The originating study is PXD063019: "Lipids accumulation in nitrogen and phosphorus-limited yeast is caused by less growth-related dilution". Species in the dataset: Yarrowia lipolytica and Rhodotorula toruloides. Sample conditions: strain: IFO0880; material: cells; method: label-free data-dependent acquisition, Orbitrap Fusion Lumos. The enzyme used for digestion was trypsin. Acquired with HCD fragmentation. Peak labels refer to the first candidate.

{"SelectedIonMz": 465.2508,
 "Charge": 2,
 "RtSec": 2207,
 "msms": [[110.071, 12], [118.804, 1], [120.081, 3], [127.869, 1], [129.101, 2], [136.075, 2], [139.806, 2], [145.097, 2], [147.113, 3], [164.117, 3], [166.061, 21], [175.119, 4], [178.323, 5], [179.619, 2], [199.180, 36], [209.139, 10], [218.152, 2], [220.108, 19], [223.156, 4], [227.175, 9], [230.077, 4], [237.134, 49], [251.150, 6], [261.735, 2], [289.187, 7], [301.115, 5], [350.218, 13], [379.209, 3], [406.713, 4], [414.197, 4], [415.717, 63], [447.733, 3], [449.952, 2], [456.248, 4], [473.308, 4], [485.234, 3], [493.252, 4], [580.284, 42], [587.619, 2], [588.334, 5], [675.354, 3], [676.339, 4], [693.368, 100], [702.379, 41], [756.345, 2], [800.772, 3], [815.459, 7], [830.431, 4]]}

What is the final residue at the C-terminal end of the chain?
Arginine (R).

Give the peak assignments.
  175.119 y1 +R
  379.209 y3 +GF
  493.252 y4 +N
  580.284 y5 +S
  693.368 y6 +L
  830.431 y7 +H
  415.717 y7^2
  237.134 b2 +VH
  350.218 b3 +L
  675.354 y6-H2O
  676.339 y6-NH3
  406.713 y7-H2O^2
  209.139 a2
  456.248 precursor-H2O^2
  223.156 HL-CO internal
  251.150 HL internal
  110.071 Imm-H
  120.081 Imm-F

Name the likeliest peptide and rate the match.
{"VHLSNGFR": 0.99}

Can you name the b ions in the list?
b2 and b3.